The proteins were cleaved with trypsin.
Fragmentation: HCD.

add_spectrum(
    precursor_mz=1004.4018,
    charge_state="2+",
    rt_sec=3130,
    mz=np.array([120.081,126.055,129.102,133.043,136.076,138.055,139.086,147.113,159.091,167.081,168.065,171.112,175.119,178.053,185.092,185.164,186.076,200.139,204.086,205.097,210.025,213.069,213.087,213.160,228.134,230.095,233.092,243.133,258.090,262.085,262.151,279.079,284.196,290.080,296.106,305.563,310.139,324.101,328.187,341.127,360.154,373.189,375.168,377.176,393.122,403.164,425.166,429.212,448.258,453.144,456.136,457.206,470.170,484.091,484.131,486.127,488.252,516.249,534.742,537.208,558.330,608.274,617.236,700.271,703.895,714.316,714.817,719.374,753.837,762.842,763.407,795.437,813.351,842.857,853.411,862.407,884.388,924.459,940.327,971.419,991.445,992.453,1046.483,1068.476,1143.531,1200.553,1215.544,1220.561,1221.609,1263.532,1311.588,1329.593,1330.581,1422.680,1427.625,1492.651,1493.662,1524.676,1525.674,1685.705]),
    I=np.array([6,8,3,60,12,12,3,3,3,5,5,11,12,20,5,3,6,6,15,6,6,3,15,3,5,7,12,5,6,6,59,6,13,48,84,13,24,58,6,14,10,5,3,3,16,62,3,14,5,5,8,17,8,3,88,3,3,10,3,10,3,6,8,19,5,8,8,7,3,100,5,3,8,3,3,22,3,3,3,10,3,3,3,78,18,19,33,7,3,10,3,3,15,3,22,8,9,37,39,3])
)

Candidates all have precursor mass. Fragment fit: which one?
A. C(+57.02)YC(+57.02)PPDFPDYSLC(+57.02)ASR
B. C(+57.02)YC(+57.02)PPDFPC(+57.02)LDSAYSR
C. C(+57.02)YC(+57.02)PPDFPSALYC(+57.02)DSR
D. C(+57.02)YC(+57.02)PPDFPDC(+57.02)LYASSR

Candidate C: C(+57.02)YC(+57.02)PPDFPSALYC(+57.02)DSR.

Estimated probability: 0.99
Peak identities: imm F = 120.08, a1 = 133.04, imm Y = 136.08, int PS-18 = 167.08, y1 = 175.12, int PS = 185.09, int PD = 213.09, int C(+57.02)P-28 = 230.10, int C(+57.02)P = 258.09, y2 = 262.15, a2 = 296.11, int PPD = 310.14, b2 = 324.10, y3-17 = 360.15, y3 = 377.18, a3 = 456.14, int PPDF = 457.21, int C(+57.02)PPD = 470.17, b3 = 484.13, y9^2 = 534.74, y4 = 537.21, y10^2 = 608.27, y5 = 700.27, y12^2 = 714.32, y12^2 isotope = 714.82, y13-18^2 = 753.84, y13^2 = 762.84, y6 = 813.35, y14^2 = 842.86, y7 = 884.39, b7 = 940.33, y8 = 971.42, y9 = 1068.48, y10 = 1215.54, y11 = 1330.58, y12 = 1427.63, y13 = 1524.68, y13 isotope = 1525.67